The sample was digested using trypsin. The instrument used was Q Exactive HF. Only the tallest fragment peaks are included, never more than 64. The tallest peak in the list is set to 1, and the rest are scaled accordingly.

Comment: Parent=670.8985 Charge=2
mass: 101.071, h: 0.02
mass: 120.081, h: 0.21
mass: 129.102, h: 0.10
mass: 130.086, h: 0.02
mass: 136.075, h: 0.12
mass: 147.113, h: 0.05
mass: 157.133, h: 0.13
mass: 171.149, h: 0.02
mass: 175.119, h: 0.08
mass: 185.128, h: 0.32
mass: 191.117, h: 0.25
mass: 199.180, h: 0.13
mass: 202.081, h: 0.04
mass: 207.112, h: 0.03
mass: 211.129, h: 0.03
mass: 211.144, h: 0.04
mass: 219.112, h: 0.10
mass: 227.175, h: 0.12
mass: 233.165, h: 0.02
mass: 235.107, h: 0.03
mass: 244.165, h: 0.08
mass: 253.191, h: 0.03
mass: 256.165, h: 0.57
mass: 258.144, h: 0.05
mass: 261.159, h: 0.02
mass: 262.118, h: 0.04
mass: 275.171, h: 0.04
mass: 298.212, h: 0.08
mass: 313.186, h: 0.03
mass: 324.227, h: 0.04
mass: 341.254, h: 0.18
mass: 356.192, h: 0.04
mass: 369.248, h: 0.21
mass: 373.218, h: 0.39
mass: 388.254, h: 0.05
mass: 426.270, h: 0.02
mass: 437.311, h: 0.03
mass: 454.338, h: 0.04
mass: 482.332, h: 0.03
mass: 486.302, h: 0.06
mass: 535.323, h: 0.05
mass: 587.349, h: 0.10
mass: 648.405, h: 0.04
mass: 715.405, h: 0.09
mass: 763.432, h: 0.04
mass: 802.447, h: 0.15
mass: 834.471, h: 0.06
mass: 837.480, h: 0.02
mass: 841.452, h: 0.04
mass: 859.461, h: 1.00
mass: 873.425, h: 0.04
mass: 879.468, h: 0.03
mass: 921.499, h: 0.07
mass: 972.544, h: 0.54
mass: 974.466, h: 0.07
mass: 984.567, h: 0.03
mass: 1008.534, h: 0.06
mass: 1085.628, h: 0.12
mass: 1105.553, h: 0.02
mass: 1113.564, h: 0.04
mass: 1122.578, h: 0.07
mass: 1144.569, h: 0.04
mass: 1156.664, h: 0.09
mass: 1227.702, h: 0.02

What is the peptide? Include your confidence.
- LAALLGSQTIPTR: secure, 99%

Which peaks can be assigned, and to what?
immonium Q (101.071), a2 (157.133), y1 (175.119), b2 (185.128), internal-LL-CO (199.180), internal-IP (211.144), internal-LL (227.175), b3 (256.165), internal-LGS (258.144), internal-ALL (298.212), a4 (341.254), y3-NH3 (356.192), b4 (369.248), y3 (373.218), a5 (454.338), b5 (482.332), y4 (486.302), y5 (587.349), y6 (715.405), y7 (802.447), b9-H2O (837.480), y8-H2O (841.452), y8 (859.461), y9 (972.544), y10 (1085.628), y11 (1156.664), y12 (1227.702)

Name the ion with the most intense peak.
You are looking at y8 at m/z 859.461, which corresponds to the last 8 residues (GSQTIPTR), charge 1+.